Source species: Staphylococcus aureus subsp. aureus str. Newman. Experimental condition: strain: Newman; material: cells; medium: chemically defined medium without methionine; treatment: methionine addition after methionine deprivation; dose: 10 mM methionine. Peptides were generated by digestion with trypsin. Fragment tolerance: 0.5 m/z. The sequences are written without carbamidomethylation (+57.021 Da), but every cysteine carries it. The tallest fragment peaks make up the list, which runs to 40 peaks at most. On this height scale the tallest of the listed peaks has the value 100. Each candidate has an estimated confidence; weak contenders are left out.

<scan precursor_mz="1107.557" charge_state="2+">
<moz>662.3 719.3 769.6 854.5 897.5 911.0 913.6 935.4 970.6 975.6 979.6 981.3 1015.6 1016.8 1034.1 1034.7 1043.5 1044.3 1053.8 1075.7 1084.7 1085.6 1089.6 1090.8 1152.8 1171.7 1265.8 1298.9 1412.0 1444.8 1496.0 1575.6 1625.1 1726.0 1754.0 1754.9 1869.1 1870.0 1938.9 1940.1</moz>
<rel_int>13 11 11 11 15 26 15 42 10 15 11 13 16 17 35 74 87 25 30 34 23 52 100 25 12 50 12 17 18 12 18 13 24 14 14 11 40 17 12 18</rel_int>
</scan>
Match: TYEVM[+15.9949]YIVRPNIEEDAKK 99%
Elemental formula: C98H156N24O32S; Intensity explained: 44%; Backbone bonds with an ion: 10 of 17; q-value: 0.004; Organism: Staphylococcus aureus; Measured neutral mass: 2213.099 Da
Marked peaks: b15^2 (935.4) | b16^2 (970.6) | y16^2 (975.6) | b8 (1015.6) | b17^2 (1034.7) | y9 (1043.5) | b9 (1171.7) | y11 (1298.9) | y12 (1412.0) | b12 (1496.0) | b14 (1754.0) | b14+i (1754.9) | b15 (1869.1) | b15+i (1870.0) | b16 (1940.1)